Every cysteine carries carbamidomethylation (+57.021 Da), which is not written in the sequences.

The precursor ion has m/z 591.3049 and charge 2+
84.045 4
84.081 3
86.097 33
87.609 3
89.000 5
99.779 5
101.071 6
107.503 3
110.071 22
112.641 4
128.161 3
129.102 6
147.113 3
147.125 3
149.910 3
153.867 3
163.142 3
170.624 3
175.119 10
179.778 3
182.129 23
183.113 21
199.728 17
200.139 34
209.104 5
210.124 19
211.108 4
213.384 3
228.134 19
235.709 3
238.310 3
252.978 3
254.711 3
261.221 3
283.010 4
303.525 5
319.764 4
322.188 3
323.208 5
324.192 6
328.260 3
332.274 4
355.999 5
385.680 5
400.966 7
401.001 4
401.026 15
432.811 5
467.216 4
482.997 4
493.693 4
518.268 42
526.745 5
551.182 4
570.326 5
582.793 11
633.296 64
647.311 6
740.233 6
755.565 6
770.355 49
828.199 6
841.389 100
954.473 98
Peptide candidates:
- QVIAHDQQSR (secure)
Modifications: none
Elemental formula: C48H80N18O17
Theoretical neutral mass: 1180.5949 Da
Precursor error: +0.3 ppm
Matched intensity: 70%
Cleavages seen: 6 of 9
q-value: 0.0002
What each peak is: 175.119 (y1+); 518.268 (y4+); 633.296 (y5+); 770.355 (y6+); 385.680 (y6++); 841.389 (y7+); 954.473 (y8+); 228.134 (b2+); 210.124 (b2-H2O+); 211.108 (b2-NH3+); 323.208 (b3-H2O+); 324.192 (b3-NH3+); 647.311 (b6-NH3+); 101.071 (a1+); 200.139 (a2+); 582.793 (p-NH3++); 209.104 (int AH); 322.188 (int IAH); 84.045 (imm Q-NH3); 86.097 (imm L/I); 110.071 (imm H)

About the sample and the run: Species: Schistosoma mansoni. Peptides were generated by digestion with trypsin.